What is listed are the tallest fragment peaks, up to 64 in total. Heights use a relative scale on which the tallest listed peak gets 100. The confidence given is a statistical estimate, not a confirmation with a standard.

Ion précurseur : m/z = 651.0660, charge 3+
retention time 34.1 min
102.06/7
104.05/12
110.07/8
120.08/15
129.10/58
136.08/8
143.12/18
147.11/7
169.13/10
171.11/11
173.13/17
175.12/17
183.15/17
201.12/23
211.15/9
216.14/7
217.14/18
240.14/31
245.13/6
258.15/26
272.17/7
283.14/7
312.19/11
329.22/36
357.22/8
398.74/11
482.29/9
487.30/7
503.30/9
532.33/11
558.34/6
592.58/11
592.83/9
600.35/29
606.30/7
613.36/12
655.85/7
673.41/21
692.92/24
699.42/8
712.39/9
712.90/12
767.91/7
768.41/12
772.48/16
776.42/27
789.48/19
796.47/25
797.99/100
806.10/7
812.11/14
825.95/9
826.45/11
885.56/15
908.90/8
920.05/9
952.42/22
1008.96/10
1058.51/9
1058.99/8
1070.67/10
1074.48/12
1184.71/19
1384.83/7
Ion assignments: 173.13 -> a2 | 175.12 -> y1 | 201.12 -> b2 | 240.14 -> b3-18 | 258.15 -> b3 | 312.19 -> internal PIT | 329.22 -> a4 | 357.22 -> b4 | 503.30 -> y4 | 673.41 -> y6 | 692.92 -> y13^2+ | 772.48 -> y7 | 789.48 -> y15-17^2+ | 797.99 -> y15^2+ | 885.56 -> y8 | 1070.67 -> y10 | 1184.71 -> y11 | 1384.83 -> y13
Proposed peptide: ISGVPITVNGKLVGILTNR
Certainty: firm, 99%
Elemental formula: C87H155N25O25
Mass error: +7.0 ppm
Share of listed intensity explained: 42%
Bond coverage: 11 of 18
Protein: Inosine-5'-monophosphate dehydrogenase (guaB, A0A1M6CIL3)
Position in protein: 121-139
Neutral mass: 1950.176 Da
Residues the ladder does not order: I1-S2, P5-I6, T7-V8, G10-K11, G14-I15, L16-N18

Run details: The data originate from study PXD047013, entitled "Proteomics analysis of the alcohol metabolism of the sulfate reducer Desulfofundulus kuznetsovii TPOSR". Origin (species): Desulfofundulus sp. TPOSR. The sample: strain: TPOSR (DSM 110707); genome: GCF_011393055.1; material: cells; treatment: lactate (20 mM) as electron donor; time: mid-exponential phase. Protein cleavage by trypsin. Recorded with HCD fragmentation (instrument: Orbitrap Exploris 480).